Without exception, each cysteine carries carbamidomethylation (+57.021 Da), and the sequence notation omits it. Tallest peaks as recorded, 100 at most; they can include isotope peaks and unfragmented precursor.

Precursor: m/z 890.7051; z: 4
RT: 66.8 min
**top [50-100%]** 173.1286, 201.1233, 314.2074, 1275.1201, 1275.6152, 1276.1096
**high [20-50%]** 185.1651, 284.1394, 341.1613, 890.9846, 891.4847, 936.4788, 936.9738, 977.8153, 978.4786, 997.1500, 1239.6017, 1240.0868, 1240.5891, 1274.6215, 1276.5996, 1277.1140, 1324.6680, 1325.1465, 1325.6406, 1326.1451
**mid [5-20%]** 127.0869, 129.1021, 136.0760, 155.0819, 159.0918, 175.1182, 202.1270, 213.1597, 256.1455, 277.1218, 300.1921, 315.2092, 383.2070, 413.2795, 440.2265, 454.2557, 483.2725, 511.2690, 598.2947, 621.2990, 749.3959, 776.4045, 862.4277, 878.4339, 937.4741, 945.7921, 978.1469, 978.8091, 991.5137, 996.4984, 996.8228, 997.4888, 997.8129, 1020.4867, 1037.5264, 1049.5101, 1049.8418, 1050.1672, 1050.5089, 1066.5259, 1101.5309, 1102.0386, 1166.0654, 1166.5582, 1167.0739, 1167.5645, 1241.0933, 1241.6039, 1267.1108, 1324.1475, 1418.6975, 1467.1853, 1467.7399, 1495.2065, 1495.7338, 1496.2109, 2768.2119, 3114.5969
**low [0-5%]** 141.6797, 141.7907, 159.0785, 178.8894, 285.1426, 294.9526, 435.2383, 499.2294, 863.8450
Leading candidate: SIIVSAGPWVAFEQSN[Deamidated]FRGEMFILEKGEYPR with an M+1 precursor
Confidence in the match: 0.85
Alternatives: none of these (0.15)
PTMs: deamidation on N16 | Chemical formula: C164H244N40O47S | Calculated mass: 3557.7653 Da | Order not shown by the fragments: S1-I2, A6-G7, P8-W9, S15-N16, F17-I23, G27-E28, Y29-P30
Fragment assignments: int. GP-CO at 127.0869 | immonium Y at 136.0760 | int. GP at 155.0819 | int. SA at 159.0785 | immonium W at 159.0918 | a2+ at 173.1286 | y1+ at 175.1182 | int. IV-CO at 185.1651 | b2+ at 201.1233 | b2+ iso1 at 202.1270 | int. IV at 213.1597 | int. PW-CO at 256.1455 | int. PW at 284.1394 | int. PW iso1 at 285.1426 | int. IVS at 300.1921 | b3+ at 314.2074 | b3+ iso1 at 315.2092 | int. GPW at 341.1613 | int. PWV at 383.2070 | b4+ at 413.2795 | y3+ at 435.2383 | y5+ at 621.2990 | y6+ at 749.3959 | y7+ at 878.4339 | y15++ at 936.4788 | y15++ iso1 at 936.9738 | y15++ iso2 at 937.4741 | y24+++ at 977.8153 | y24+++ iso1 at 978.1469 | y24+++ iso2 at 978.4786 | y24+++ iso3 at 978.8091 | y8+ at 991.5137 | y26+++ at 1020.4867 | y17++ at 1037.5264 | y27+++ at 1049.5101 | y27+++ iso1 at 1049.8418 | y27+++ iso2 at 1050.1672 | y27+++ iso3 at 1050.5089 | y18++ at 1101.5309 | y18++ iso1 at 1102.0386 | y19++ at 1166.0654 | y19++ iso1 at 1166.5582 | y20++ at 1239.6017 | y21++ at 1275.1201 | y21++ iso1 at 1275.6152 | y21++ iso2 at 1276.1096 | y22++ at 1324.6680 | b14-H2O+ at 1467.7399

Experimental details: Biological source: Homo sapiens. Conditions of this sample: material: lens fiber cells; extract: urea-insoluble fraction; lens region: outer nucleus. enzyme=trypsin. The mass spectrometer used was Q Exactive, with HCD as the fragmentation method.